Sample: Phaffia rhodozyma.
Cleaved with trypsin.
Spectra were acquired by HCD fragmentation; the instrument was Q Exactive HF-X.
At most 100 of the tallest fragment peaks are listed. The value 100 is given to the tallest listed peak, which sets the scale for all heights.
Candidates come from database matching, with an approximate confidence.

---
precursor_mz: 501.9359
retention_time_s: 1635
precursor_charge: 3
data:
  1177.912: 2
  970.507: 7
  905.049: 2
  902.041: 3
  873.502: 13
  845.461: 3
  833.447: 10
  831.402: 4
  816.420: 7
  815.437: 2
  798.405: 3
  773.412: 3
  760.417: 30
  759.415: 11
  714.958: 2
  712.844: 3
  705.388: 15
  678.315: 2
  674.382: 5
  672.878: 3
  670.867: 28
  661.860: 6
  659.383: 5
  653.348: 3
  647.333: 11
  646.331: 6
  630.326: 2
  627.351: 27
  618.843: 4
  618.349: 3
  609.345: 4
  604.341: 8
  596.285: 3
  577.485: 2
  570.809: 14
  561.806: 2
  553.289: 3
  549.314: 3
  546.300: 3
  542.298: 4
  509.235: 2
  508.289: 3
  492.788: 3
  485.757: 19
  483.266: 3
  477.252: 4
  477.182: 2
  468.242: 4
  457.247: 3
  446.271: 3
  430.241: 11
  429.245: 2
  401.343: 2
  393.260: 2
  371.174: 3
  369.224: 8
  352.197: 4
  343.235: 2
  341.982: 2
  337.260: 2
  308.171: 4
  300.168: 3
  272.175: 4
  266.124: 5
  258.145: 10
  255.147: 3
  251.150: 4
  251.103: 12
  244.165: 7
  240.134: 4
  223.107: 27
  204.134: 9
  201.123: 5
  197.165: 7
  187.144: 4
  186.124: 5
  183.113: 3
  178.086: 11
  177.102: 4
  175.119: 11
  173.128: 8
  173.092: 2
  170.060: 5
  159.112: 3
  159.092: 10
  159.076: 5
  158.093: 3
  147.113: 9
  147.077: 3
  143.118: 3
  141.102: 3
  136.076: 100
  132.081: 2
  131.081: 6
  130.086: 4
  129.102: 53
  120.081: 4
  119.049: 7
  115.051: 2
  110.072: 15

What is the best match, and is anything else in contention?
#1 YSLGLHQTTGK(gg)GK: high

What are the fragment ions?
{"110.07": "immonium H", "129.10": "y1-H2O", "130.09": "y1-NH3", "131.08": "int(TG-CO)", "136.08": "immonium Y", "147.11": "y1", "159.08": "int(TG)", "173.13": "int(SL-CO)", "183.11": "int(SL-H2O)", "186.12": "y2-H2O", "201.12": "int(SL)", "204.13": "y2", "223.11": "a2", "240.13": "int(SLG-H2O)", "251.10": "b2", "251.15": "int(LH)", "258.15": "int(SLG)", "266.12": "int(HQ)", "300.17": "int(GK(gg))", "308.17": "int(GLH)", "429.25": "y3-NH3", "446.27": "y3", "485.76": "y8++", "542.30": "y9++", "561.81": "y10-H2O++", "570.81": "y10++", "604.34": "y5", "618.35": "y11-H2O++", "618.84": "y11-NH3++", "627.35": "y11++", "661.86": "y12-H2O++", "670.87": "y12++", "705.39": "y6", "815.44": "y7-H2O", "816.42": "y7-NH3", "833.45": "y7", "970.51": "y8"}
Likely interfering peptide: KILYNPPR [z=2] - y1 175.12, y3 369.22, y4 483.27, y5 646.33, y6 759.42